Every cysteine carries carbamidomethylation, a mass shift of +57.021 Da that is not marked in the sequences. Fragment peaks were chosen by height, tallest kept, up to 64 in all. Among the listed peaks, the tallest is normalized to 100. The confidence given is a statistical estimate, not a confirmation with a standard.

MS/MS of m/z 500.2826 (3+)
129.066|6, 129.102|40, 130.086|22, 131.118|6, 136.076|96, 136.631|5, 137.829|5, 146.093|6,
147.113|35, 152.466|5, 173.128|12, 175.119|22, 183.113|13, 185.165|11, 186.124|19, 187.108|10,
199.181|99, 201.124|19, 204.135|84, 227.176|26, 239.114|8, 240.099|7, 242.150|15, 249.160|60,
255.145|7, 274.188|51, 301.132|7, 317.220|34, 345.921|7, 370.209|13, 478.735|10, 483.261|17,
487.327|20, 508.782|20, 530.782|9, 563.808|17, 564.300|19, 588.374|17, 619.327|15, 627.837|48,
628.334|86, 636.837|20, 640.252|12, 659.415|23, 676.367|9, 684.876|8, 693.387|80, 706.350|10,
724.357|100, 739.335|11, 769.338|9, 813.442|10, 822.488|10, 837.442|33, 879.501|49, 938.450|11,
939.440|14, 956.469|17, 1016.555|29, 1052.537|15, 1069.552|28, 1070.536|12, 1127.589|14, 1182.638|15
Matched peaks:
- y1 +K, 147.113
- y2 +G, 204.135
- y3 +I, 317.220
- y5 +GL, 487.327
- y6 +T, 588.374
- y7 +A, 659.415
- y8 +Y, 822.488
- y9 +G, 879.501
- y10 +H, 1016.555
- y10++, 508.782
- y12++ +QQ, 636.837
- y13++ +L, 693.387
- b2 +IL, 227.176
- b10, 1069.552
- b11 +L, 1182.638
- y1-H2O, 129.102
- y1-NH3, 130.086
- y2-H2O, 186.124
- y2-NH3, 187.108
- y11-NH3, 1127.589
- y11-H2O++, 563.808
- y11-NH3++, 564.300
- y12-H2O++, 627.837
- y12-NH3++, 628.334
- y13-NH3++, 684.876
- a2, 199.181
- int(LQ), 242.150
- int(LQQ), 370.209
- imm Y, 136.076
Assignment: ILQQHGYATGLIGK
Estimated confidence: secure
Modifications: none | Molecular formula: C68H111N19O19 | Explained intensity: 64% | Bond coverage: 12 of 13 | Protein: Arylsulfatase D (ARSD, P51689) | Protein positions: 135-148 | Stretches of unproven order: none

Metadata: Organism of origin: Homo sapiens. Experimental condition: material: retinal pigment epithelium, organelle-enriched fraction; clinical group: early AMD (Minnesota Grading System stage 2). Proteins were digested with trypsin. Instrument of acquisition: Orbitrap Fusion Lumos.